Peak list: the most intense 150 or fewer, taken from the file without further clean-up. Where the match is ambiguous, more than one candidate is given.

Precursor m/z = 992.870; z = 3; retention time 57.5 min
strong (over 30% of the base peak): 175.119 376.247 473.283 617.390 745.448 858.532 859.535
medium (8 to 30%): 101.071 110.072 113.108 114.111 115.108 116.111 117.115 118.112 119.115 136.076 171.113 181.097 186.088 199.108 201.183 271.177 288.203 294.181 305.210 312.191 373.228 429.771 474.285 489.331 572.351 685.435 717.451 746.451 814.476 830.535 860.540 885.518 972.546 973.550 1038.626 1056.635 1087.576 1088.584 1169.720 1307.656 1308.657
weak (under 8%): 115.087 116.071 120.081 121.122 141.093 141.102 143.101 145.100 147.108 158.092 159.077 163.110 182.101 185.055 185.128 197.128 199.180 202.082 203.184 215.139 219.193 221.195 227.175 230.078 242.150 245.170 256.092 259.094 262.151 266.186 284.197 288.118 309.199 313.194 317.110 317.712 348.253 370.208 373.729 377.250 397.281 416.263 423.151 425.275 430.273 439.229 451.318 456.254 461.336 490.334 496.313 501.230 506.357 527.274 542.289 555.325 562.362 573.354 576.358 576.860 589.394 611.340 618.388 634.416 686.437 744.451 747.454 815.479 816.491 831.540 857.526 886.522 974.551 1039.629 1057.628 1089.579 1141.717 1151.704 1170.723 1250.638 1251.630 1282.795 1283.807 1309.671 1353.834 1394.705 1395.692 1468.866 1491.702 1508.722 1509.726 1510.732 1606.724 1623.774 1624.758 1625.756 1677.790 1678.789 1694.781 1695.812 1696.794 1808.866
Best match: [iTRAQ8plex]-ALQQIPTILADNSGYDSAELVGQLR
Probability: 99%
Mods: an iTRAQ 8-plex tag on the N-terminus | Formula: C123[13C]7H214N35[15N]O43 | Matched intensity: 85% | Bonds covered: 23 of 24 | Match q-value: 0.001 | Neutral mass: 2975.588 Da | Order not fixed by the main ion series: P6-T7
Ion assignments:
101.071	Q immonium
113.108	tag reporter
114.111	tag reporter
115.108	tag reporter
116.111	tag reporter
117.115	tag reporter
118.112	tag reporter
119.115	tag reporter
121.122	tag reporter
136.076	Y immonium
158.092	y1-NH3
159.077	internal-SA
171.113	internal-PT-CO
175.119	y1
181.097	internal-PT-H2O
182.101	internal-PT-H2O iso1
185.128	internal-LA
186.088	internal-GQ
197.128	internal-TI-H2O
199.108	internal-PT
199.180	internal-IL-CO
202.082	internal-NS
215.139	internal-TI
227.175	internal-IL
230.078	internal-DN
242.150	internal-LQ
271.177	y2-NH3
288.118	internal-SAE
288.203	y2
294.181	internal-IPT-H2O
305.210	tag ion
312.191	internal-IPT
313.194	internal-IPT iso1
317.110	internal-DNS
348.253	a1
370.208	internal-LQQ
376.247	b1
377.250	b1 iso1
416.263	y3
423.151	internal-SGYD
425.275	internal-IPTI
456.254	y4-NH3
461.336	a2
473.283	y4
474.285	y4 iso1
489.331	b2
490.334	b2 iso1
496.313	internal-PTILA
555.325	y5-NH3
572.351	y5
573.354	y5 iso1
589.394	a3
611.340	internal-PTILAD
617.390	b3
618.388	b3 iso1
685.435	y6
686.437	y6 iso1
717.451	a4
745.448	b4
746.451	b4 iso1
747.454	b4 iso2
814.476	y7
815.479	y7 iso1
830.535	a5
831.540	a5 iso1
858.532	b5
859.535	b5 iso1
860.540	b5 iso2
885.518	y8
886.522	y8 iso1
972.546	y9
973.550	y9 iso1
974.551	y9 iso2
1038.626	b7-H2O
1039.629	b7-H2O iso1
1056.635	b7
1087.576	y10
1088.584	y10 iso1
1089.579	y10 iso2
1141.717	a8
1151.704	b8-H2O
1169.720	b8
1170.723	b8 iso1
1250.638	y11
1251.630	y11 iso1
1282.795	b9
1283.807	b9 iso1
1307.656	y12
1308.657	y12 iso1
1309.671	y12 iso2
1353.834	b10
1394.705	y13
1468.866	b11
1491.702	y14-NH3
1508.722	y14
1509.726	y14 iso1
1510.732	y14 iso2
1606.724	y15-NH3
1623.774	y15
1677.790	y16-NH3
1678.789	y16-NH3 iso1
1694.781	y16

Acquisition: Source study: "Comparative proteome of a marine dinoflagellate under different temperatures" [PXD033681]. organism=Prorocentrum donghaiense. The study asks how temperature changes the proteome of the marine dinoflagellate Prorocentrum donghaiense. Cultures were acclimated semi-continuously at 19, 22, 25 and 28 °C, and two biological replicates per temperature were combined in one iTRAQ 8-plex set that was fractionated before LC-MS/MS. Conditions of this sample: material: cells; medium: K medium in filtered seawater (30 psu); itraq mix: 19, 22, 25 and 28 °C, two biological replicates each. The enzyme used for digestion was trypsin. Fragmentation was carried out by HCD, with Q Exactive as the instrument.